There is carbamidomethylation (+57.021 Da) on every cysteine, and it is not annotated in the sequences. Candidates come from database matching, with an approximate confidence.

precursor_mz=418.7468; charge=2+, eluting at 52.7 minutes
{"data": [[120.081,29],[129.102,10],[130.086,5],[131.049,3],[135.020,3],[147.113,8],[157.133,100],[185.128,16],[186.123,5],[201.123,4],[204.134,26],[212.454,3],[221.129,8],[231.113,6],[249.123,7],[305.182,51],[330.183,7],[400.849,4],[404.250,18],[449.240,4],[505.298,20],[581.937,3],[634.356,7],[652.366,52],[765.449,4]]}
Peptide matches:
1) AIFTVTGK, 0.99
Modified residues: none
Elemental formula: C39H65N9O11
Calculated monoisotopic mass: 835.4804 Da
Precursor error: -1.6 ppm
Backbone bonds with an ion: 7 of 7
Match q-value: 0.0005
Neutral mass: 835.479 Da
Order taken from the database: none
Fragment assignments:
120.081,imm(F)
129.102,y1-H2O
130.086,y1-NH3
147.113,y1
157.133,a2
185.128,b2
186.123,y2-H2O
201.123,int(TV)
204.134,y2
221.129,int(FT-CO)
231.113,int(FT-H2O)
249.123,int(FT)
305.182,y3
404.250,y4
449.240,int(FTVT)
505.298,y5
634.356,y6-H2O
652.366,y6
765.449,y7

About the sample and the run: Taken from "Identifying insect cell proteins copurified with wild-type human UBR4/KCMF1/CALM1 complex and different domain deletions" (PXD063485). Derived from Trichoplusia ni. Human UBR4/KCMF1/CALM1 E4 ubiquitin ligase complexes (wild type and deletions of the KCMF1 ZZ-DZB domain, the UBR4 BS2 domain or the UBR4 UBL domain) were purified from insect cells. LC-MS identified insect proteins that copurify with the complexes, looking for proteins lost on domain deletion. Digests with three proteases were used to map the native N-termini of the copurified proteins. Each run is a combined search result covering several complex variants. Digestion protease: trypsin. Recorded with HCD fragmentation (instrument: Orbitrap Exploris 480).